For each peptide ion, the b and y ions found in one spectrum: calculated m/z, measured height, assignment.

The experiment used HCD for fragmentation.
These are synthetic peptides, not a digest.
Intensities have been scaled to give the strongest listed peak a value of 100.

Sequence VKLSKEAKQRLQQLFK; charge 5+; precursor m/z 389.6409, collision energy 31
147.113 | 100% y1; 204.136 | 9% y3++; 228.171 | 12% b2; 294.181 | 55% y2;
341.255 | 5% b3; 354.214 | 5% y8+++; 390.244 | 92% b10+++; 407.265 | 12% y3;
420.591 | 8% y10+++; 466.787 | 6% y7++; 470.624 | 14% b12+++; 506.303 | 5% y12+++;
513.311 | 5% b13+++; 530.817 | 19% y8++; 535.314 | 29% y13+++; 535.324 | 29% y4;
573.009 | 17% y14+++; 594.864 | 9% y9++; 630.383 | 12% y10++; 694.904 | 8% y11++;
769.462 | 7% b13++; 802.468 | 6% y13++

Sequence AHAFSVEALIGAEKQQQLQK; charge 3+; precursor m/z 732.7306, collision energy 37
147.113 | 13% y1; 209.103 | 100% b2; 275.171 | 8% y2; 280.140 | 44% b3;
371.680 | 3% b7++; 388.255 | 6% y3; 407.198 | 2% b8++; 427.209 | 6% b4;
450.767 | 2% y7++; 463.740 | 1% b9++; 514.241 | 10% b5; 516.314 | 6% y4;
579.317 | 4% y10++; 613.309 | 10% b6; 635.859 | 2% y11++; 644.373 | 9% y5;
727.920 | 2% y13++; 742.352 | 24% b7; 772.431 | 11% y6; 792.441 | 2% y14++;
813.389 | 37% b8; 885.491 | 3% y16++; 900.526 | 10% y7; 926.473 | 13% b9;
1029.569 | 8% y8; 1039.557 | 4% b10; 1100.606 | 5% y9; 1157.627 | 31% y10;
1270.711 | 10% y11; 1383.795 | 3% y12; 1454.833 | 3% y13

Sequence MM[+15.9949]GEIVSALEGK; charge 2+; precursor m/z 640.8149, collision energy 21
147.113 | 1% y1; 204.134 | 15% y2; 279.083 | 53% b2; 333.177 | 10% y3;
336.105 | 5% b3; 446.261 | 7% y4; 465.147 | 25% b4; 517.298 | 7% y5;
575.295 | 32% y11++; 578.231 | 16% b5; 604.330 | 37% y6; 677.300 | 15% b6;
703.398 | 36% y7; 764.332 | 3% b7; 816.483 | 31% y8; 835.369 | 2% b8;
945.525 | 6% y9; 948.453 | 7% b9; 1002.547 | 100% y10; 1077.495 | 8% b10;
1134.517 | 1% b11; 1149.582 | 7% y11